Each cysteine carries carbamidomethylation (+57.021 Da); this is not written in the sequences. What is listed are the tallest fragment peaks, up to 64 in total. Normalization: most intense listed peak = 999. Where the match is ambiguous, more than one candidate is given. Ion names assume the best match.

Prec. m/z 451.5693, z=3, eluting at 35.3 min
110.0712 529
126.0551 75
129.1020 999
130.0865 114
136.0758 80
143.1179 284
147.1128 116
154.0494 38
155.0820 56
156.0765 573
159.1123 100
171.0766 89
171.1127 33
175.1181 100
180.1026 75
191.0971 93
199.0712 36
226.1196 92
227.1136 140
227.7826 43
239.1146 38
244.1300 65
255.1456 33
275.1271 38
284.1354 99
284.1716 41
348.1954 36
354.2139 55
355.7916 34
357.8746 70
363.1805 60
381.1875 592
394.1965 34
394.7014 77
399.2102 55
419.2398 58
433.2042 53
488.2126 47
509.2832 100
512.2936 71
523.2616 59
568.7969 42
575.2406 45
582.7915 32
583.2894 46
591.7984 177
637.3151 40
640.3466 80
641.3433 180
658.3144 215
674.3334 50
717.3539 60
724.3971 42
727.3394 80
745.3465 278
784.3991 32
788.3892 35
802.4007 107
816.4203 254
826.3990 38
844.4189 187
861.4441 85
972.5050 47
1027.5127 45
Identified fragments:
immonium H	110.0712
a2+	143.1179
int PG	155.0820
y1+	156.0765
b2+	171.1127
y4++	191.0971
int PGA	226.1196
y2+	227.1136
y5++	255.1456
y3+	284.1354
y7++	348.1954
int KPGA	354.2139
y4-H2O+	363.1805
y4+	381.1875
int SRED	488.2126
y5+	509.2832
y11-H2O++	582.7915
y11-NH3++	583.2894
y11++	591.7984
b6+	658.3144
a7+	717.3539
b7-H2O+	727.3394
b7+	745.3465
a8+	816.4203
b8-H2O+	826.3990
b8+	844.4189
b9+	972.5050
Top candidate: AVSREDSVKPGAH
Posterior probability: 0.99
Formula: C56H93N19O20 | Theoretical neutral mass: 1351.6844 Da | Mass error: +1.2 ppm | Precursor neutral mass: 1351.686 Da | Cleavage: one end was not made by the enzyme

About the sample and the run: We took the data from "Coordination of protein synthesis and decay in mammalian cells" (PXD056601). Sample species: Mus musculus. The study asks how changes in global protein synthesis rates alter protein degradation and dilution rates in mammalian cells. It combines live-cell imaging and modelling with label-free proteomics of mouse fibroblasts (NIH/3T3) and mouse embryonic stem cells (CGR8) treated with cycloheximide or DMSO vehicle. Digestion: trypsin. Instrument = Orbitrap Exploris 480; fragmentation = HCD.